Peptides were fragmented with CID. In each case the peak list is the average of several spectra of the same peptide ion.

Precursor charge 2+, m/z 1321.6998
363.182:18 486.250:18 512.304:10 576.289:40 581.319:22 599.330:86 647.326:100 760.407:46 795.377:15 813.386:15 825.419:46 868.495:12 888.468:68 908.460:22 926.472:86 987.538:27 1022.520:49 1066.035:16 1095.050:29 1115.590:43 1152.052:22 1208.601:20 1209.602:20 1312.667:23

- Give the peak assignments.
  y3	363.18
y5	576.29
y6	647.33
y7	760.41
y8	888.47
y9	987.54
y10	1115.59
y18^2	1022.52
y19^2	1066.04
y21^2	1152.05
y22^2	1208.60
b5	512.30
b6	599.33
b8	825.42
b9	926.47
b6-18	581.32
b9-18	908.46
precursor-18^2	1312.67

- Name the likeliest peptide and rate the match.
  ILLDGSPETPIDYIQVQIANVESK
Estimated confidence: 99%

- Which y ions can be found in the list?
  y3, y5, y6, y7, y8, y9, y10, y18, y19, y21 and y22.